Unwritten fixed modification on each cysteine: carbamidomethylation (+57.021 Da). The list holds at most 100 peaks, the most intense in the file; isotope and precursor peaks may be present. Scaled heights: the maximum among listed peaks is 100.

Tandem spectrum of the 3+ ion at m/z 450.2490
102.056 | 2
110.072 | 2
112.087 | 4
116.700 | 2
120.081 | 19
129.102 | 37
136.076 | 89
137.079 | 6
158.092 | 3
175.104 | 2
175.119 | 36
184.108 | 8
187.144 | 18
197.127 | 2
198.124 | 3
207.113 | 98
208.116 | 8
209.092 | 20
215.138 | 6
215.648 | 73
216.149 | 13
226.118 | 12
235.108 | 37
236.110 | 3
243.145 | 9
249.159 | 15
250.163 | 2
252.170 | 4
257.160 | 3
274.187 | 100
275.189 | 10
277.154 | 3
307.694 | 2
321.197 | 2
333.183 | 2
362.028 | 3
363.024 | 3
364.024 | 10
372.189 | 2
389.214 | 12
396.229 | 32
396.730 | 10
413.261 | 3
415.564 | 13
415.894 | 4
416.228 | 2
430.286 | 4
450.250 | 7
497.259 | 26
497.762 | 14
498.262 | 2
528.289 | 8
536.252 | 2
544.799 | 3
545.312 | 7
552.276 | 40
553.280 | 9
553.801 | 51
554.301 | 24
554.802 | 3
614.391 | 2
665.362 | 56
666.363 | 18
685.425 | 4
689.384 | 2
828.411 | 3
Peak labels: y1 175.12 | y3 430.29 | y3^2 215.65 | y4 545.31 | y6^2 396.23 | y8^2 497.26 | y9^2 553.80 | b2 243.15 | y1-NH3 158.09 | y3-NH3 413.26 | y4-NH3 528.29 | y9-H2O^2 544.80 | b2-NH3 226.12 | p^3 450.25 | imm R-NH3 112.09 | imm F 120.08 | y3^2 isotope 216.15 | y6^2 isotope 396.73 | y8^2 isotope 497.76 | y8^2 2nd isotope 498.26 | y9^2 isotope 554.30 | y9^2 2nd isotope 554.80
Candidates:
- NKLSDFVDVRR (near certain, 98%)
Molecular formula: C58H97N19O18
Backbone bonds with an ion: 6 of 10
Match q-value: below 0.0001
Neutral mass: 1347.725 Da
Residues the ladder does not order: N1-K2, S4-D5, F6-V7, V9-R10

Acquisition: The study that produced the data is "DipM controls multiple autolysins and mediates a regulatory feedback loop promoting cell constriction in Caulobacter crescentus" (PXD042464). The sample was sourced from Caulobacter vibrioides. The sample: strain: NA1000 derivative; material: cells; extract: anti-FLAG co-immunoprecipitation after formaldehyde crosslinking. enzyme=trypsin. Tandem mass spectra were obtained on Q Exactive Plus by means of HCD fragmentation.